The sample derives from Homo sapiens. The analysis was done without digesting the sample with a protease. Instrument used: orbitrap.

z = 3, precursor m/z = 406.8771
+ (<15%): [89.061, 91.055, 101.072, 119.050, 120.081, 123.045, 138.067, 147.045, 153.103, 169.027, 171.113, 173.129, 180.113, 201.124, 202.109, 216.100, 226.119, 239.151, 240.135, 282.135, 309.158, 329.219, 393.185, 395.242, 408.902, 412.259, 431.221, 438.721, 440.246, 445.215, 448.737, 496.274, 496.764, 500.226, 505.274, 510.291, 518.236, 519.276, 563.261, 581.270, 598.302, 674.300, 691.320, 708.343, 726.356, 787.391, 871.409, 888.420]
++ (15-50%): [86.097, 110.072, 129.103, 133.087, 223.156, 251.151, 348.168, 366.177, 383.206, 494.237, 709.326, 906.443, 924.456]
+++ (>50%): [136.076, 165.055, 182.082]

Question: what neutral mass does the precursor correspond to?
A neutral mass of 1217.609 Da follows from (m/z − 1.00728) × 3.

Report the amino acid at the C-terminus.
Tyrosine, written Y.

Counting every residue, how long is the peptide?
Number of residues: 10.

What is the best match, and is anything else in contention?
HLDQSQKSLY
How sure: 0.99
Runners-up: none in contention

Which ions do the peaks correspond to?
| m/z | ion |
|---|---|
| 86.10 | L/I immonium |
| 101.07 | Q immonium |
| 110.07 | H immonium |
| 136.08 | Y immonium |
| 173.13 | internal SL-CO |
| 182.08 | y1+ |
| 201.12 | internal SL |
| 216.10 | internal QS |
| 223.16 | a2+ |
| 251.15 | b2+ |
| 282.14 | b5-H2O++ |
| 329.22 | internal KSL |
| 348.17 | b3-H2O+ |
| 366.18 | b3+ |
| 494.24 | b4+ |
| 510.29 | y4+ |
| 519.28 | b9++ |
| 563.26 | b5-H2O+ |
| 581.27 | b5+ |
| 691.32 | b6-H2O+ |
| 709.33 | b6+ |
| 906.44 | b8-H2O+ |
| 924.46 | b8+ |